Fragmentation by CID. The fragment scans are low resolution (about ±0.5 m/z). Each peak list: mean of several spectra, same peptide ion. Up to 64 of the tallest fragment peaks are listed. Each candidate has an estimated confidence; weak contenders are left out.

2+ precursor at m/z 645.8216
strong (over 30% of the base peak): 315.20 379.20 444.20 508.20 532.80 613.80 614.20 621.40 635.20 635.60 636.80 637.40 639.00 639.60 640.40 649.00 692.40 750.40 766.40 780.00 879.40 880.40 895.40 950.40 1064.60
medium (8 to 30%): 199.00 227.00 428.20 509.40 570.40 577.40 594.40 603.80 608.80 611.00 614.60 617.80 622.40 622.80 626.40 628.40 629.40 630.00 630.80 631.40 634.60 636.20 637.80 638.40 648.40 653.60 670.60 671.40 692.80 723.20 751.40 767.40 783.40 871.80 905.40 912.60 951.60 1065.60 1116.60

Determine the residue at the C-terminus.
R = arginine.

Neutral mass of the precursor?
Neutral mass: 1289.629 Da; formula: (m/z − 1.00728) × 2.

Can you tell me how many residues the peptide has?
It contains 11 residues.

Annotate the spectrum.
379.20 [y3]; 508.20 [y4]; 509.40 [y4 13C]; 532.80 [y9^2]; 621.40 [y5]; 622.40 [y5 13C]; 636.80 [parent-18^2]; 750.40 [y6]; 751.40 [y6 13C]; 783.40 [b7]; 879.40 [y7]; 880.40 [y7 13C]; 912.60 [b8]; 950.40 [y8]; 951.60 [y8 13C]; 1064.60 [y9]; 1065.60 [y9 13C]; 1116.60 [b10]

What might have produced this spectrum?
ILNAEEIEGM(ox)R - 0.99

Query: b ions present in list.
b7, b8 and b10.

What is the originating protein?
Methionine aminopeptidase 1 (metap1, Q4QRK0), residues 129 to 139.

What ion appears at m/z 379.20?
The ion observed at m/z 379.20 is y3. It represents the last 3 residues (GMR), charge 1+.

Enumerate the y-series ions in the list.
y3, y4, y5, y6, y7, y8 and y9.